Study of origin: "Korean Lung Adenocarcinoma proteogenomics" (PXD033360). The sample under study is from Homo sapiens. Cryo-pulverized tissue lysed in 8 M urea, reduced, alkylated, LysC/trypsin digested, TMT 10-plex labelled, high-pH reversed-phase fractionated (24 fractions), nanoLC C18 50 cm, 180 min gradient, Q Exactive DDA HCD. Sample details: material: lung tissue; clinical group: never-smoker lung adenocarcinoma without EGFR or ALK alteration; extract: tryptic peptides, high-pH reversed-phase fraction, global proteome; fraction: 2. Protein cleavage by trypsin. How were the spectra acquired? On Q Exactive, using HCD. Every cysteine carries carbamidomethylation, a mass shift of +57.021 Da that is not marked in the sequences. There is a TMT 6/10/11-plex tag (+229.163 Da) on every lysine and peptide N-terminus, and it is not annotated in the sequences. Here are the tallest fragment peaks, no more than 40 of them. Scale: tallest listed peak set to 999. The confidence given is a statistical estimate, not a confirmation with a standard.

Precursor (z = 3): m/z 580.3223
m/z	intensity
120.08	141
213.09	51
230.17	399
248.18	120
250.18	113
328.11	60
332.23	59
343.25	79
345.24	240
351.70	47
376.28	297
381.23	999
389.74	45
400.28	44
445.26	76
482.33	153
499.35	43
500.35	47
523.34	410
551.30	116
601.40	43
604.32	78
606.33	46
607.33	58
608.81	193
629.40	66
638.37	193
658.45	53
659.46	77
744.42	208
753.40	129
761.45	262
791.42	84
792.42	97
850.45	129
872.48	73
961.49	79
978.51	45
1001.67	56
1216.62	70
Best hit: LRFDQPDDFK
Posterior probability: 99%
Lower-ranked matches: none close
Share of listed intensity explained: 78%; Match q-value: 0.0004; From protein: Basement membrane-specific heparan sulfate proteoglycan core protein (HSPG2, P98160); Protein's organism: Homo sapiens
Annotation:
| m/z | ion |
|---|---|
| 120.08 | immonium F |
| 213.09 | internal-PD |
| 230.17 | tag ion |
| 250.18 | b2^2 |
| 328.11 | internal-PDD |
| 343.25 | b1 |
| 376.28 | y1 |
| 381.23 | b4^2 |
| 445.26 | b5^2 |
| 482.33 | b2-NH3 |
| 523.34 | y2 |
| 551.30 | b7^2 |
| 608.81 | b8^2 |
| 629.40 | b3-NH3 |
| 638.37 | y3 |
| 744.42 | b4-NH3 |
| 753.40 | y4 |
| 761.45 | b4 |
| 850.45 | y5 |
| 872.48 | b5-NH3 |
| 961.49 | y6-NH3 |
| 978.51 | y6 |
| 1216.62 | b8 |